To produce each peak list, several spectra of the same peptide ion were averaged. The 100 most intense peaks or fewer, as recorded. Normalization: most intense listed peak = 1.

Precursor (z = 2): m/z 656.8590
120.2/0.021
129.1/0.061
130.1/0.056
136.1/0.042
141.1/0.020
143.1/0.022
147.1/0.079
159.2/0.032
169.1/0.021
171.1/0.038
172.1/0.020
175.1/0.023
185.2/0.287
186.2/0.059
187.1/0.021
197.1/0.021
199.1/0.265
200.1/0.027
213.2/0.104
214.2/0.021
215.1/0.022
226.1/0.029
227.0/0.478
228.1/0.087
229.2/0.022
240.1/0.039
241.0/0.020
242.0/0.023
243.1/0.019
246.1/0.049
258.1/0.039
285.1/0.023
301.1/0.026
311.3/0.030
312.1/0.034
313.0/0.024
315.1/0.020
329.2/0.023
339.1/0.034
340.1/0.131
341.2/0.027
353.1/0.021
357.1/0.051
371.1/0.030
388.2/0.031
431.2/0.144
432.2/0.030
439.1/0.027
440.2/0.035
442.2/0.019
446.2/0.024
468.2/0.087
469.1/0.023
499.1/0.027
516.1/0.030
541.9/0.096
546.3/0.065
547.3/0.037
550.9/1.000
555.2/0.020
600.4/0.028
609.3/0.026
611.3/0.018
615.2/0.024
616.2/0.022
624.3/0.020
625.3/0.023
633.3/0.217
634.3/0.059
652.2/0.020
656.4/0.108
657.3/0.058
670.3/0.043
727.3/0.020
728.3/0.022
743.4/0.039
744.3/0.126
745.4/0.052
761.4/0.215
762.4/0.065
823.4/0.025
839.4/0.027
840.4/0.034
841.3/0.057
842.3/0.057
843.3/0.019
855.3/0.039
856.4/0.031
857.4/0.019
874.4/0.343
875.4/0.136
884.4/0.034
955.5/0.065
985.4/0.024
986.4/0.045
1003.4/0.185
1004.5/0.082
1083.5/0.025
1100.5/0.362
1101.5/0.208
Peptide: IVPEIQSDGQVK, 99%
Monoisotopic mass: 1311.7034 Da | Explained intensity: 57% | Bonds covered: 9 of 11 | Residues whose order the peaks leave open: I1-V2, G9-Q10
Annotation: 129.1 y1-H2O, 147.1 y1, 185.2 a2, 213.2 b2, 246.1 y2, 357.1 y3-NH3, 431.2 y4, 432.2 y4 M+1, 541.9 y10-H2O++, 546.3 y5, 550.9 y10++, 633.3 y6, 634.3 y6 M+1, 743.4 y7-H2O, 744.3 y7-NH3, 745.4 y7-NH3 M+1, 761.4 y7, 762.4 y7 M+1, 874.4 y8, 875.4 y8 M+1, 985.4 y9-H2O, 986.4 y9-NH3, 1003.4 y9, 1004.5 y9 M+1, 1083.5 y10-NH3, 1100.5 y10, 1101.5 y10 M+1

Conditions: The sample was prepared from Zea mays. Which fragmentation method? HCD. Fragment masses are of low resolution, good to about 0.5 m/z.